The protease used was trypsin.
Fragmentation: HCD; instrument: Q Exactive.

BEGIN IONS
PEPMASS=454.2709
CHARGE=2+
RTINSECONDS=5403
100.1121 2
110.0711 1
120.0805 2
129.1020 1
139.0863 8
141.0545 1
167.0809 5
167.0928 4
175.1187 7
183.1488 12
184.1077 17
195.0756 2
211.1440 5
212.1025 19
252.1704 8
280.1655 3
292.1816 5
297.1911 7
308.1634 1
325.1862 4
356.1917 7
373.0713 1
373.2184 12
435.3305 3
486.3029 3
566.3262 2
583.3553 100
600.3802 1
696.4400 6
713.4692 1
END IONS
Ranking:
  [Carbamidomethyl]-GPIPLPTR (65%)
Measured neutral mass: 906.527 Da
Identified fragments:
mz,ion
583.3553,y5
212.1025,b2
184.1077,a2
183.1488,int(PI-28)
373.2184,y3
175.1187,y1
356.1917,y3-17
297.1911,a3
696.4400,y6
292.1816,y5^2
211.1440,int(PI)
325.1862,b3
486.3029,y4
566.3262,y5-17